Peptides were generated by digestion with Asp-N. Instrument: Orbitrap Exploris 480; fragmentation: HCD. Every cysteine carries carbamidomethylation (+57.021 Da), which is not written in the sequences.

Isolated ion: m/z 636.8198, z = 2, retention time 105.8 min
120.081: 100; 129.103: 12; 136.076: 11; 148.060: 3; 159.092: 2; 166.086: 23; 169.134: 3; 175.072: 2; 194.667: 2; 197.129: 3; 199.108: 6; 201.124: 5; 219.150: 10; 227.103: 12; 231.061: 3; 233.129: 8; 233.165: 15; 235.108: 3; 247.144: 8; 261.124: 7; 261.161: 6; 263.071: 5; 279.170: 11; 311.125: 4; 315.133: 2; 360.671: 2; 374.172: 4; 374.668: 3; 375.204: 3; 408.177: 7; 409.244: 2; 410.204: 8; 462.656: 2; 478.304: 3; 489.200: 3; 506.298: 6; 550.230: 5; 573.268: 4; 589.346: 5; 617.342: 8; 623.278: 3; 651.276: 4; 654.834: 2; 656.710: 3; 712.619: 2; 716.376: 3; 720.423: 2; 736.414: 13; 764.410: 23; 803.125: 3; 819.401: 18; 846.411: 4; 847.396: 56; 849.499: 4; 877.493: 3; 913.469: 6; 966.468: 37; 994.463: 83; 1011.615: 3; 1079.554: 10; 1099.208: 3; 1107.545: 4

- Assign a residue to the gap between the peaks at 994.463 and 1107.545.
  Difference 113.082, in line with leucine or isoleucine (L/I) (residue mass 113.084).

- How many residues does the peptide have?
  Its length is 10 residues.

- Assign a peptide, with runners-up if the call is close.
  DDYRTPVFIF, probability 99%

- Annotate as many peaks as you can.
  120.081 imm. F, 136.076 imm. Y, 166.086 y_1, 169.134 int PV-CO, 197.129 int PV, 199.108 int TP, 219.150 int VF-CO, 231.061 b_2, 247.144 int VF, 261.161 y_2-H2O, 279.170 y_2, 374.668 b_6²⁺, 550.230 b_4, 623.278 a_5, 651.276 b_5, 819.401 a_7, 847.396 b_7, 966.468 a_8, 994.463 b_8, 1079.554 a_9, 1107.545 b_9

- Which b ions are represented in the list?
  b2, b4, b5, b6, b7, b8 and b9.

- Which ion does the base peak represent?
  Identity of m/z 120.081: imm. F - the immonium ion of phenylalanine.